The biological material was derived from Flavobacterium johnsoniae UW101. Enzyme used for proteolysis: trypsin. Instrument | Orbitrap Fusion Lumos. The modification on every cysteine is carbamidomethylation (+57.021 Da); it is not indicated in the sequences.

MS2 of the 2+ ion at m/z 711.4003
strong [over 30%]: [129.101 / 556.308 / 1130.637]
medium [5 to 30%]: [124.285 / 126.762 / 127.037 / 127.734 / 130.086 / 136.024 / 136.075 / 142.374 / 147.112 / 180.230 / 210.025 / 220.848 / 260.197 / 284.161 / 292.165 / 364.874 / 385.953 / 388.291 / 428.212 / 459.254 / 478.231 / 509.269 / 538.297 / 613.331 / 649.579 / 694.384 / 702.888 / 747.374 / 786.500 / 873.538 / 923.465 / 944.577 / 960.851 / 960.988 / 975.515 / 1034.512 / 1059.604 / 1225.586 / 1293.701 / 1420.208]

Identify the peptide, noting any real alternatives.
KYADASGLLDKLK
Assignment confidence: 99%
Other possibilities: none found

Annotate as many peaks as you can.
147.112 y1, 260.197 y2, 388.291 y3, 786.500 y7, 873.538 y8, 944.577 y9, 1059.604 y10, 1130.637 y11, 1293.701 y12, 292.165 b2, 478.231 b4, 1034.512 b10, 129.101 y1-H2O, 130.086 y1-NH3, 702.888 precursor-NH3 2+, 136.075 immonium Y